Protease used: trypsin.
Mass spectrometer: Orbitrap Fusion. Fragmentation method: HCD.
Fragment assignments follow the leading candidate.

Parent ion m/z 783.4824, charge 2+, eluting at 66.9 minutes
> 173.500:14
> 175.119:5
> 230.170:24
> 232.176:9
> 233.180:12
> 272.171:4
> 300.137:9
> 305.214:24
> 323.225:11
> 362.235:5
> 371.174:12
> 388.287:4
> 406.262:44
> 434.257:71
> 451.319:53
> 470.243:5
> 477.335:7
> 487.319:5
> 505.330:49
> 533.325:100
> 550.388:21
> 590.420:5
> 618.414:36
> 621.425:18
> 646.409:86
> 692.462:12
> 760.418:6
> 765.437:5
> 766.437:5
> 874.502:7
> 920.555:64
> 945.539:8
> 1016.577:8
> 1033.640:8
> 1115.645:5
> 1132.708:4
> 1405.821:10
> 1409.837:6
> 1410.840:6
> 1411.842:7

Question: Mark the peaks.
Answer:
300.14	internal PMA
305.21	intact tag
371.17	internal PMAA
406.26	a1
434.26	b1
451.32	y1
470.24	internal PMAAV
505.33	a2
533.33	b2
550.39	y2
618.41	a3
621.43	y3
646.41	b3
692.46	y4
874.50	b5
920.56	y6
945.54	b6
1016.58	b7
1033.64	y7
1115.65	b8
1132.71	y8

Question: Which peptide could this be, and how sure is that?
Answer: [TMTpro]-EVIPMAAVK[TMTpro]
Reliability: 99%